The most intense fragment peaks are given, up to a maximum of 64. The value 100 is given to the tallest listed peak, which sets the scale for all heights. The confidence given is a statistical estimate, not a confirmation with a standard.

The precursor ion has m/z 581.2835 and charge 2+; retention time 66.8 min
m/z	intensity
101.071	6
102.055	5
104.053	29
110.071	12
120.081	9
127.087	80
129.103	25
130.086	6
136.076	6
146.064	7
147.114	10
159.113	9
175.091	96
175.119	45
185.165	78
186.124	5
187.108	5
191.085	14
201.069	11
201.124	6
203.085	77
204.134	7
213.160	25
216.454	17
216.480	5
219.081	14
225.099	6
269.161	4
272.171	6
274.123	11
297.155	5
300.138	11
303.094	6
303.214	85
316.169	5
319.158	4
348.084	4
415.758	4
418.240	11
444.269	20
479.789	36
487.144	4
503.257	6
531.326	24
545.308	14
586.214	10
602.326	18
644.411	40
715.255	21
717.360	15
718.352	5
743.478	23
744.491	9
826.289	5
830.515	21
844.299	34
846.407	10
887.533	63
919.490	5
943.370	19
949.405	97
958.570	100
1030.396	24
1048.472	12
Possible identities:
#1 LVCEDVNVDR	99%
Modified residues: none
Chemical formula: C47H80N14O18S
Monoisotopic mass: 1160.5496 Da
Precursor error: +2.5 ppm
Intensity explained: 23%
Cleavages seen: 7 of 9
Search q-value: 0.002
Neutral mass: 1160.552 Da
Fragment assignments: y8 = 949.405, a2 = 185.165, y1 = 175.119, b2 = 213.160, y5 = 602.326, y6 = 717.360, y9 = 1048.472, y7 = 846.407, y4 = 503.257, imm. E = 102.055, b3 = 316.169, internal CED = 348.084

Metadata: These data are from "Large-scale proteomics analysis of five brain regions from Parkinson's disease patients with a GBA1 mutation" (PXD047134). Sample: Homo sapiens. Non-targeted proteomics of post-mortem brain tissue from Parkinson's disease patients with a GBA1 mutation, idiopathic Parkinson's disease patients and matched controls. The study asks how protein levels and pathways differ between these groups across five brain regions. The peptides result from digestion with trypsin. Note that the data were acquired on Q Exactive HF with HCD fragmentation.